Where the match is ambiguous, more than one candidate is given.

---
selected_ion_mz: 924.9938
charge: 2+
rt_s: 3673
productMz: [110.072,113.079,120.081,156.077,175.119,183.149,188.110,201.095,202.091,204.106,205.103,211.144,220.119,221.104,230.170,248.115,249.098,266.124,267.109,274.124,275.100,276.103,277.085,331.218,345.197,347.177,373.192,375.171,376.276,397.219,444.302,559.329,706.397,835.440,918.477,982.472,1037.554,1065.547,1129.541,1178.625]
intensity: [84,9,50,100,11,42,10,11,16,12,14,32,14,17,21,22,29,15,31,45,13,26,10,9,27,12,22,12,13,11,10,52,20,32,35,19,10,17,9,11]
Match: [TMT6plex]-TLDFEM[Oxidation]FLPILQH
Estimated confidence: very high, 99%
Modified residues: a TMT 6/10/11-plex tag on the N-terminus and oxidation on M6
Intensity explained: 64%
Protein: Myosin light chain 4 (Myl4, P09541)
Precursor neutral mass: 1847.973 Da
Marked peaks: 110.072 is imm H, 120.081 is imm F, 156.077 is y1, 183.149 is internal-LP-28, 211.144 is internal-LP, 230.170 is intact tag, 266.124 is y2-18, 267.109 is y2-17, 277.085 is internal-EM[Oxidation], 331.218 is b1, 397.219 is y3, 444.302 is b2, 559.329 is b3, 706.397 is b4, 835.440 is b5, 918.477 is b6-64, 982.472 is b6, 1065.547 is b7-64, 1129.541 is b7, 1178.625 is b8-64

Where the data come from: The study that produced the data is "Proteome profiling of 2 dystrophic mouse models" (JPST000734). Taxonomy: Mus musculus. Conditions of this sample: strain: C57BL/6 background; material: tibialis anterior muscle; health: mixed: healthy and Duchenne muscular dystrophy models; time: 80 weeks of age; multiplexed genotypes: wild type, mdx, mdx52 (3 mice each); fraction: IEF fraction 37. The digestion used trypsin. MS/MS on Q Exactive, fragmentation by HCD.